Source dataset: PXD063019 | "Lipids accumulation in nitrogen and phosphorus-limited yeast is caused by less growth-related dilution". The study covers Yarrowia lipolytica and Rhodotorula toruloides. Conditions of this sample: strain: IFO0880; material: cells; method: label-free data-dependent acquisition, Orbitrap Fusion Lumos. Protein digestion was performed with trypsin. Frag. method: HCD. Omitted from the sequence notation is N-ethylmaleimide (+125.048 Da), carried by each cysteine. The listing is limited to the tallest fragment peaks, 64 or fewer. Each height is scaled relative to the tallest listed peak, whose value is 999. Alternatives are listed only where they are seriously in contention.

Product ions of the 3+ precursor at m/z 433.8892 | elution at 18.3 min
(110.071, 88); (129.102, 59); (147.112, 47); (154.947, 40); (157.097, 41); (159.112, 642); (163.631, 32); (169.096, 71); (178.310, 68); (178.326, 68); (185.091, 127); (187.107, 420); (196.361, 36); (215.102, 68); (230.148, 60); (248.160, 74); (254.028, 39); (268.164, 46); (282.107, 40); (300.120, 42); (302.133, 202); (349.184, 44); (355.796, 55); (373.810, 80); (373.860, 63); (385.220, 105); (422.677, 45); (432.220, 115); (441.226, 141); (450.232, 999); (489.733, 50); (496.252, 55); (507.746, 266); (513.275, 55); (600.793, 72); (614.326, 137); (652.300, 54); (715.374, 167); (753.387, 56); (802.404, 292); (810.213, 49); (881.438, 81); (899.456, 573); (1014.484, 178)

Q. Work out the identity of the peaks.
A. 110.071: immonium H, 129.102: y1-H2O, 147.112: y1, 157.097: internal PS-CO, 159.112: a2, 169.096: b2-H2O, 185.091: internal PS, 187.107: b2, 215.102: internal VD, 230.148: y2-H2O, 248.160: y2, 268.164: b3-H2O, 282.107: internal DPS-H2O, 300.120: internal DPS, 302.133: internal SVD, 349.184: y6-H2O^2+, 385.220: y3, 441.226: y8-H2O^2+, 450.232: y8^2+, 496.252: y4-NH3, 507.746: y9^2+, 513.275: y4, 600.793: y11^2+, 614.326: y5, 652.300: internal PSTTQH, 715.374: y6, 802.404: y7, 881.438: y8-H2O, 899.456: y8, 1014.484: y9

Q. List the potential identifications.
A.
1) VSVDPSTTQHTK (very strong)